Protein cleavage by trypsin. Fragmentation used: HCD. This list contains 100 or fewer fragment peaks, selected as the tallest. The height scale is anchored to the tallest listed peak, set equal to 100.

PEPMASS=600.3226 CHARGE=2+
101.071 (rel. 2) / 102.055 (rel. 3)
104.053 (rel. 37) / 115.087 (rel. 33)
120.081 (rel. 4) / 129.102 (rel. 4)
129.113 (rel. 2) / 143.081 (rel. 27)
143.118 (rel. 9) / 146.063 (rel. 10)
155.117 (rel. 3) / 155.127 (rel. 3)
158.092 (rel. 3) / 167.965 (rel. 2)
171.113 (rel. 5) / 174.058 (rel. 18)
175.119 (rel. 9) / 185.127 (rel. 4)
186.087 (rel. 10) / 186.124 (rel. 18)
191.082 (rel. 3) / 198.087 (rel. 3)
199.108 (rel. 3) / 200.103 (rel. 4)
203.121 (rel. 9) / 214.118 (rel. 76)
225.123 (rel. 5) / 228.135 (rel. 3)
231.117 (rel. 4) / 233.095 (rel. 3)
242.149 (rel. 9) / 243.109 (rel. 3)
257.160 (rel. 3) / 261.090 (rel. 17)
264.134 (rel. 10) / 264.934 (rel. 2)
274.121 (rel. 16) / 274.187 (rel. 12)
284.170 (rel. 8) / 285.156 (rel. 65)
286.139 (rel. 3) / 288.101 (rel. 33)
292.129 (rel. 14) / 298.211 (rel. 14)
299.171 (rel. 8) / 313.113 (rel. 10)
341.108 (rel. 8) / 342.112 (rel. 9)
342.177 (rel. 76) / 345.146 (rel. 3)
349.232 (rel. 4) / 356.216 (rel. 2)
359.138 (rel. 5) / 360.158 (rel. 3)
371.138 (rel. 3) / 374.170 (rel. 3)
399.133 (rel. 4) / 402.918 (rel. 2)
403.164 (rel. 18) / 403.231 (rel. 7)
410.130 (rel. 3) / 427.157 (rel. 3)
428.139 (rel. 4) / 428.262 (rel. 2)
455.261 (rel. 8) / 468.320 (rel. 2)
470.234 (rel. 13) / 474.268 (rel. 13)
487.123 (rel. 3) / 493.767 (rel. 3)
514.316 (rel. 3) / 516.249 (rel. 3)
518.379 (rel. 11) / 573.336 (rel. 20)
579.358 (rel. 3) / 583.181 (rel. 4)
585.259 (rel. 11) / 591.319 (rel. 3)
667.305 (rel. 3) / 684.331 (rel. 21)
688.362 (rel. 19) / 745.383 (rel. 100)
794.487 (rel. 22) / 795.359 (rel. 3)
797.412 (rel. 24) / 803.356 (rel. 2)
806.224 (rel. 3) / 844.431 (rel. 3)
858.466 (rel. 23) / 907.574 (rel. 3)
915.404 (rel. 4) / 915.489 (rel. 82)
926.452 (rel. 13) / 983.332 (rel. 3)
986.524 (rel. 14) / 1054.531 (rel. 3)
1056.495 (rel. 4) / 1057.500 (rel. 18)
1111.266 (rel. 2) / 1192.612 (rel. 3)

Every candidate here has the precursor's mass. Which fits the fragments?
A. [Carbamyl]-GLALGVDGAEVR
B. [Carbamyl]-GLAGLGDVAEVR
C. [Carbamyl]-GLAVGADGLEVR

Answer: B

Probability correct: 99%
Ions assigned: y1 (175.119), y2 (274.187), y3 (403.231), y4 (474.268), y5 (573.336), y6 (688.362), y7 (745.383), y8 (858.466), y9 (915.489), y10 (986.524), y10(2+) (493.767), b2 (214.118), b3 (285.156), b4 (342.177), b5 (455.261), b9 (797.412), b10 (926.452), y1-NH3 (158.092), a2 (186.124), a3 (257.160), prec-H2O(2+) (591.319), int GL-CO (143.118), int GL (171.113), int LA (185.127), int GLG (228.135), int LAG (242.149), int LGD (286.139), int AGLG (299.171), imm(E) (102.055), imm(R) (129.113)